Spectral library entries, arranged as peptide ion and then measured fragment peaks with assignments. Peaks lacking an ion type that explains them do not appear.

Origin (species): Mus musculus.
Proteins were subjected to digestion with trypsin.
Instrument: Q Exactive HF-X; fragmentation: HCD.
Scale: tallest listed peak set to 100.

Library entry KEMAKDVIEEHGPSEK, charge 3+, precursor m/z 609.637
129.102 | 100 y1-H2O
130.087 | 17 y1-NH3
147.113 | 25 y1
240.134 | 20 b2-H2O
241.119 | 8 b2-NH3
258.144 | 10 b2
327.663 | 10 y6²⁺
401.712 | 7 b7²⁺
460.240 | 16 y4
517.262 | 37 y5
603.963 | 27 p-NH3³⁺
654.320 | 26 y6
719.864 | 7 y13²⁺
785.382 | 21 y14²⁺
802.407 | 11 b7
840.897 | 15 b15²⁺
849.899 | 20 y15²⁺
912.406 | 29 y8
1025.495 | 15 y9
1239.584 | 9 y11
Confidence: very high, 99%